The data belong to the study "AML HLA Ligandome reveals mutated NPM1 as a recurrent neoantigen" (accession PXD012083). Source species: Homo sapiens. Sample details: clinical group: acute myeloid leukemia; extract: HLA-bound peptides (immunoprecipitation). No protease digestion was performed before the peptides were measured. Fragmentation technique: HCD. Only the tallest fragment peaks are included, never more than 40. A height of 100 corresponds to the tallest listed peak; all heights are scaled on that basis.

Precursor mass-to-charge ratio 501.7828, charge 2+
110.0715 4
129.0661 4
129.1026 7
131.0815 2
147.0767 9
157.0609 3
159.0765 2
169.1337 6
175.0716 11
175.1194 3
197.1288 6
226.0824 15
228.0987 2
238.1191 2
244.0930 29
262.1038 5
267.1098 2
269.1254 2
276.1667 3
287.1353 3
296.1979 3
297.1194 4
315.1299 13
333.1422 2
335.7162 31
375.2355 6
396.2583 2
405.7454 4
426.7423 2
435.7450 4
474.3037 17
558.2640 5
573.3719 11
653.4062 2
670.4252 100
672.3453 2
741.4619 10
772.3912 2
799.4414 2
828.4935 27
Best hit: SSSAPVVVTR, very high
Formula: C42H75N13O15 | Matched intensity: 83% | Bonds covered: 8 of 9 | Protein match: Forkhead box protein K1 (FOXK1, P85037) | Taxon: Homo sapiens | Neutral mass: 1001.551 Da
Labelled peaks:
- 670.4252: y6
- 335.7162: y6^2
- 244.0930: b3-H2O
- 828.4935: y8
- 474.3037: y4
- 315.1299: b4-H2O
- 175.0716: b2
- 573.3719: y5
- 741.4619: y7
- 147.0767: a2
- 197.1288: internal PV
- 169.1337: internal PV-CO
- 375.2355: y3
- 262.1038: b3
- 405.7454: y8-H2O^2
- 157.0609: b2-H2O
- 175.1194: y1
- 276.1667: y2
- 296.1979: internal PVV
- 159.0765: internal SA
- 333.1422: b4
- 131.0815: internal SA-CO